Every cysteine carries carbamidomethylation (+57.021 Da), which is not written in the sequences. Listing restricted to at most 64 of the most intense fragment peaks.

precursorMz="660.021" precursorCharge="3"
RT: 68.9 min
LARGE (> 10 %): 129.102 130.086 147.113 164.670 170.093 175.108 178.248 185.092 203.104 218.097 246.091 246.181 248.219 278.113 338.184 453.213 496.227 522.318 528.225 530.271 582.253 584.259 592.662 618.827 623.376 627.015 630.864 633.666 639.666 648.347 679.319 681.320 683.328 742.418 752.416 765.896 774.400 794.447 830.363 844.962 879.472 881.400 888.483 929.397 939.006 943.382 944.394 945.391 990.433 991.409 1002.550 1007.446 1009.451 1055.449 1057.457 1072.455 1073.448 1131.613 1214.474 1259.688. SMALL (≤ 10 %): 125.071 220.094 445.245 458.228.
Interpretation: TTSTSQLKEIHETLYVK, high, 99%
Formula: C87H144N22O30 | Monoisotopic mass: 1977.0419 Da | Intensity explained: 33% | Bond coverage: 12 of 16 | Neutral mass: 1977.041 Da
Matched peaks:
| m/z | ion |
|---|---|
| 147.113 | y1 |
| 246.181 | y2 |
| 623.376 | y5 |
| 752.416 | y6 |
| 445.245 | y7^2 |
| 1002.550 | y8 |
| 1131.613 | y9 |
| 1259.688 | y10 |
| 794.447 | y13^2 |
| 844.962 | y14^2 |
| 888.483 | y15^2 |
| 939.006 | y16^2 |
| 203.104 | b2 |
| 129.102 | y1-H2O |
| 130.086 | y1-NH3 |
| 742.418 | y12-NH3^2 |
| 879.472 | y15-H2O^2 |
| 185.092 | b2-H2O |
| 175.108 | a2 |
Probably co-isolated: NMQDM(+15.99)VEDYR (2+, m/z 658.77): b2 246.091, y2 338.184, y3 453.213, y4 582.253, y5 681.320, y7 943.382

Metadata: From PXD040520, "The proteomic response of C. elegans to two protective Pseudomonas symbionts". organism=Caenorhabditis elegans. Conditions of this sample: material: whole body; genotype: wild type; treatment: Escherichia coli OP50 (control); time: 12 h post L4 (young adult); medium: peptone-free medium plates. The proteins underwent trypsin digestion. Spectra were recorded on Orbitrap Fusion Lumos using HCD fragmentation.